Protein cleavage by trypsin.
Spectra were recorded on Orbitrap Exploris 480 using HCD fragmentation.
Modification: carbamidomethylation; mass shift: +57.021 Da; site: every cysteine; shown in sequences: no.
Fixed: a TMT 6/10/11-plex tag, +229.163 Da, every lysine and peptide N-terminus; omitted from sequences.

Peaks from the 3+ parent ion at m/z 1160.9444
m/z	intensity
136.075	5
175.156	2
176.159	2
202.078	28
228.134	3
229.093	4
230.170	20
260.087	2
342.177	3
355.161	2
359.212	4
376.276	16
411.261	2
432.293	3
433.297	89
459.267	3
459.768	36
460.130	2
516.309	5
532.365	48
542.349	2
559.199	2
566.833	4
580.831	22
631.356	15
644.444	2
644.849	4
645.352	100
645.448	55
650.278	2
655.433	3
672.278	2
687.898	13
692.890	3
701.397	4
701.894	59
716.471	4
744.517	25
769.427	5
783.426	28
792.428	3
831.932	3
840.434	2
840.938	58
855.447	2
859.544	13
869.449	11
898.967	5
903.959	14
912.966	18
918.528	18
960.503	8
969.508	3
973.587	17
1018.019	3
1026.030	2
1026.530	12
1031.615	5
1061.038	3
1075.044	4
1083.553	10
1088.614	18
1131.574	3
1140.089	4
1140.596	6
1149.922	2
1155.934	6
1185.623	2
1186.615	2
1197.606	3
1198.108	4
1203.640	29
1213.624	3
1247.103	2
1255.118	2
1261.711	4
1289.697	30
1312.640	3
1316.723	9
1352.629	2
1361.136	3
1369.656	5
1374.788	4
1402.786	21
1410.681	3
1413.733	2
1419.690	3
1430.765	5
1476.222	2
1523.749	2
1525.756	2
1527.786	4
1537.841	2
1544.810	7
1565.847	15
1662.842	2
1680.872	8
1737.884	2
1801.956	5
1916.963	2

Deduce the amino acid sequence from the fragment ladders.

The precursor m/z of 1160.9444 at charge 3+ translates to a neutral mass of 3479.811 Da.

y series, read from the C-terminus, starting from water plus a proton (19.018):
y1 376.276: +357.258 = K(+229.16)
y2 433.297: +57.021 = G
y3 532.365: +99.068 = V
y4 645.448: +113.083 = L/I
y5 744.517: +99.069 = V
y6 859.544: +115.027 = D
y7 973.587: +114.043 = N
y8 1088.614: +115.027 = D
y9 1203.640: +115.026 = D
y10 1316.723: +113.083 = L/I
y11 1430.765: +114.042 = N
y12 1544.810: +114.045 = N
y(n) 1801.956: +257.146 = a mass that would fit R + T
Step from the final y ion to the whole peptide (MH+): 1678.86 = an unassigned stretch

b series | from N-terminus | start H+ (1.007):
b1 359.212: +358.205 = E with the terminal +229.16
b2 716.471: +357.259 = K(+229.16)
b4 918.528: +202.057 = a mass that would fit D + S
b5 1031.615: +113.087 = L/I
b7 1289.697: +258.082 = a mass that would fit E + E
b8 1402.786: +113.089 = L/I
b9 1565.847: +163.061 = Y

The complement of y 1801.956 lies 114.02 from b 1565.847: N

Partial sequence: EK(202.057 Da)L(258.082 Da)LYN(257.146 Da)NNLDDNDVLVGK. Read L as L or I.

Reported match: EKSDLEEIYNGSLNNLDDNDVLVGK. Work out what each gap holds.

The gap of 202.057 is SD, calculated 202.059.
The gap of 258.082 is EE, calculated 258.085.
The gap of 257.146 is GSL, calculated 257.138.
The peptide's calculated mass is 3479.824 Da.

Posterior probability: 99%
Fragment annotation: 376.276 [y1 +K]; 433.297 [y2 +G]; 532.365 [y3 +V]; 645.448 [y4 +L]; 744.517 [y5 +V]; 859.544 [y6 +D]; 973.587 [y7 +N]; 1088.614 [y8 +D]; 1203.640 [y9 +D]; 1316.723 [y10 +L]; 1430.765 [y11 +N]; 1544.810 [y12 +N]; 1801.956 [y15 +GSL]; 359.212 [b1 +E]; 716.471 [b2 +K]; 918.528 [b4 +SD]; 459.768 [b4²⁺]; 1031.615 [b5 +L]; 516.309 [b5²⁺]; 580.831 [b6²⁺ +E]; 1289.697 [b7 +E]; 645.352 [b7²⁺]; 1402.786 [b8 +I]; 701.894 [b8²⁺]; 1565.847 [b9 +Y]; 783.426 [b9²⁺]; 1026.030 [b14²⁺]; 1185.623 [y9-H2O]; 1186.615 [y9-NH3]; 1413.733 [y11-NH3]; 1527.786 [y12-NH3]; 692.890 [b8-H2O²⁺]; 831.932 [b10-NH3²⁺]; 903.959 [b12-NH3²⁺]; 960.503 [b13-NH3²⁺]; 1261.711 [a7]; 1374.788 [a8]; 1537.841 [a9]; 228.134 [internal-LN]; 229.093 [internal-NN]; 342.177 [internal-LNN]; 460.130 [internal-DDND]; 136.075 [Imm-Y]; 230.170 [cleaved tag]